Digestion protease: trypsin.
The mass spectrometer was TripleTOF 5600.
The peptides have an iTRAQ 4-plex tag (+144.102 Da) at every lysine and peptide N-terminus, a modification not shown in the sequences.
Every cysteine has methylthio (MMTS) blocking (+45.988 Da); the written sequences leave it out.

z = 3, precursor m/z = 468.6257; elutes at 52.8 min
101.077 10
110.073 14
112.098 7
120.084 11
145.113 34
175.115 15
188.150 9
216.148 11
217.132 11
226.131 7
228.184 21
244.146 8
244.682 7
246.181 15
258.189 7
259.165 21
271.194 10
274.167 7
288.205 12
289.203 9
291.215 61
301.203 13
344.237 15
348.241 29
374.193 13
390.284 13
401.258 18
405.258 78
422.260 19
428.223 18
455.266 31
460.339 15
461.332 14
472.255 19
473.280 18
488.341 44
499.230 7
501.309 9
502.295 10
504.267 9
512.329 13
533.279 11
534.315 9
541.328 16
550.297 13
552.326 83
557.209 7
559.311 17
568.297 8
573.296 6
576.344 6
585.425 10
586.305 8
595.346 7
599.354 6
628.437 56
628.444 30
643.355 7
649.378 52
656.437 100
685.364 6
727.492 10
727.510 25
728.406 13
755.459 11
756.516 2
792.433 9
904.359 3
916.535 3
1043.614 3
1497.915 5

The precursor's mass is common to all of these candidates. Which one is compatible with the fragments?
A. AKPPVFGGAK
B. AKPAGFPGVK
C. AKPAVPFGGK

C - AKPAVPFGGK. Matched b and y ions per candidate: 4 for A, 6 for B and 9 for C.

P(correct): 0.99
Assigned peaks:
291.22	y1
348.24	y2
405.26	y3
552.33	y4
649.38	y5
916.54	y8
216.15	b1
488.34	b2
656.44	b4
534.32	y4-H2O
188.15	a1
628.44	a4